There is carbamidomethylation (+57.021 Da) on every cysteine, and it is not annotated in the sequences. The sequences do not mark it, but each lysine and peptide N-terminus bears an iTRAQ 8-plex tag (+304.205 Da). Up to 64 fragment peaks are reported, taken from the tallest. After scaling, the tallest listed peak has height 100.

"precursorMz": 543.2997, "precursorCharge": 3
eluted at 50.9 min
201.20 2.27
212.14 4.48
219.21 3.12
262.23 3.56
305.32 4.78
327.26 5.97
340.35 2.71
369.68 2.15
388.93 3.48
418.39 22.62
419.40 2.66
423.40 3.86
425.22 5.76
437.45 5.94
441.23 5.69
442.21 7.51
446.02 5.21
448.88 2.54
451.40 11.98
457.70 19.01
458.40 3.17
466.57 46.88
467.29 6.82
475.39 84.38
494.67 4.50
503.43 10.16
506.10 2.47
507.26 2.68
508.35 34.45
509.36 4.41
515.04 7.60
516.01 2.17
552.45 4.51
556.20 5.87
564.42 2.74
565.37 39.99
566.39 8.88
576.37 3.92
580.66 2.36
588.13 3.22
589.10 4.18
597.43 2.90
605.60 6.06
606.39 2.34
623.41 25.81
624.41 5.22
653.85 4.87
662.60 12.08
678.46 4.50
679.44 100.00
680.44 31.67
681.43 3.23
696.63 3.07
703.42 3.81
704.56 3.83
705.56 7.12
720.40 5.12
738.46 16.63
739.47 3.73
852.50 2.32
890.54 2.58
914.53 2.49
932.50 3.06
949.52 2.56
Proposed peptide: LFNPNDDGK - near certain, 99%
Mods: only the fixed ones | Calculated monoisotopic mass: 1626.8827 Da | Mass error: -3.3 ppm | Source protein: N(alpha)-acetyltransferase 15, NatA auxiliary subunit (Naa15, D3ZD89) | Measured neutral mass: 1626.877 Da | Order not fixed by the main ion series: none
Explained peaks: {"451.40": "y1", "508.35": "y2", "623.41": "y3", "738.46": "y4", "852.50": "y5", "949.52": "y6", "475.39": "y6 2+", "418.39": "b1", "565.37": "b2", "679.44": "b3", "890.54": "b5", "503.43": "b6 2+", "419.40": "b1 isotope", "509.36": "y2 isotope", "566.39": "b2 isotope", "624.41": "y3 isotope", "680.44": "b3 isotope", "739.47": "y4 isotope"}

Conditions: The sample comes from Rattus rattus. Experimental condition: material: INS-1E insulinoma cells; strain: INS-1E. Cleavage enzyme: trypsin. The measurements used LTQ Orbitrap Velos as the mass spectrometer and CID for fragmentation. Fragment tolerance: 0.5 m/z.